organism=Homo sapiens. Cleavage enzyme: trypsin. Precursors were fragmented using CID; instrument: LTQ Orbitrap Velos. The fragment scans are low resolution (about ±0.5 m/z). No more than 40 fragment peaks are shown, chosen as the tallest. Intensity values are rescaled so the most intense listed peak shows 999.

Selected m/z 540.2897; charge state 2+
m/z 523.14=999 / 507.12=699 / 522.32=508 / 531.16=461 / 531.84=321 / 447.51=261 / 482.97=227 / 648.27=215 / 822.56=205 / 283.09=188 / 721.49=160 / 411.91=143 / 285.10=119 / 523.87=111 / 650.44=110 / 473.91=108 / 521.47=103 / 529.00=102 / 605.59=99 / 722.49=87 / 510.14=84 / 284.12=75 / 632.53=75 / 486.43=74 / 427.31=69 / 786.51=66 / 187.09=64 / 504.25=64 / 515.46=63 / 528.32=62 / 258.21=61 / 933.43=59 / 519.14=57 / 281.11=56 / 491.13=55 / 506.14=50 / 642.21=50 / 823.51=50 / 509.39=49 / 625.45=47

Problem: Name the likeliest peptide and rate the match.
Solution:
1. DAATAEKVFK: 99%

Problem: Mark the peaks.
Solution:
mz,ion
521.47,y(4)+
650.44,y(5)+
721.49,y(6)+
822.56,y(7)+
411.91,y(7)++
447.51,y(8)++
482.97,y(9)++
187.09,b(2)+
258.21,b(3)+
786.51,b(8)+
933.43,b(9)+
504.25,y(4)-NH3+
632.53,y(5)-H2O+
473.91,y(9)-H2O++
531.16,parent-H2O++
722.49,y(6)+ iso1
823.51,y(7)+ iso1

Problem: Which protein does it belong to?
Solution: Immunoglobulin G-binding protein G (spg, P06654, Streptococcus sp.), residues 248 to 257.